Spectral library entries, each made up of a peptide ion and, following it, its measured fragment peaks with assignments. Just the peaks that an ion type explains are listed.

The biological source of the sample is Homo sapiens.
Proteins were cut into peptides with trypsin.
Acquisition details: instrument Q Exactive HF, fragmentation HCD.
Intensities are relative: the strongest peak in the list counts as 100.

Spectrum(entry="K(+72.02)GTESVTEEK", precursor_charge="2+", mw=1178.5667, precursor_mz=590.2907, msms={230.151: (36.97, "a(2)"), 240.135: (16.49, "b(2)-H2O"), 258.145: (100.00, "b(2)"), 276.155: (43.10, "y(2)"), 359.191: (45.36, "b(3)"), 405.198: (19.53, "y(3)"), 506.247: (62.23, "y(4)"), 581.284: (36.46, "prec-H2O²⁺"), 605.309: (22.66, "y(5)"), 692.354: (49.52, "y(6)"), 821.385: (30.08, "y(7)"), 904.424: (17.20, "b(8)"), 922.442: (53.47, "y(8)"), 961.459: (22.26, "y(9)-H2O"), 979.452: (83.05, "y(9)")})
Confidence: 90%